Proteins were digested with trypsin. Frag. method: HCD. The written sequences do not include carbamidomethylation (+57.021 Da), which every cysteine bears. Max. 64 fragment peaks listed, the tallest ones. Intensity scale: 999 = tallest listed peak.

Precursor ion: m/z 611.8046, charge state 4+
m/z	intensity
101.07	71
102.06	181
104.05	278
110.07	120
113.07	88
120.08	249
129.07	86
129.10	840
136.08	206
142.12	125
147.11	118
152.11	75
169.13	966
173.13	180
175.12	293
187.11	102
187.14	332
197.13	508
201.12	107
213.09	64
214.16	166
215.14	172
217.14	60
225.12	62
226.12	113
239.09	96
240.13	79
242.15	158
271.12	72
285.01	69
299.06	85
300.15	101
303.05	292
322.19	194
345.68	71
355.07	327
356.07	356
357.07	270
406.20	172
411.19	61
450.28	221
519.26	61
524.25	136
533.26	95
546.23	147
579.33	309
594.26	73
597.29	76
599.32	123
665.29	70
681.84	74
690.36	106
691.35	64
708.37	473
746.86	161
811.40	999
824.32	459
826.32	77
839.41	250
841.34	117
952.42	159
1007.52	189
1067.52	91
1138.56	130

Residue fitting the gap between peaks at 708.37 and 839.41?
Gap 131.04: methionine (M), residue mass 131.04.

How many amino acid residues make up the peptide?
Its length is 19 residues.

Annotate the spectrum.
Imm-Q 101.07, Imm-E 102.06, Imm-M 104.05, Imm-F 120.08, Imm-Y 136.08, y1 175.12, b2-NH3 271.12, internal IAD 300.15, y2 322.19, y5-H2O++ 345.68, y3 450.28, b8-H2O++ 524.25, b8++ 533.26, b4 546.23, y4 579.33, b9++ 597.29, y11-NH3++ 681.84, y11++ 690.36, y5 708.37, b12++ 746.86, b6 824.32, y6 839.41, b7 952.42, y8 1067.52, y9 1138.56

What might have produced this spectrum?
MREEYDKIQIADLMEEKFR
ID confidence: near certain
Close rivals: none close

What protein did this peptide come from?
Gamma-interferon-inducible protein 16 (IFI16, Q16666), residues 39 to 57.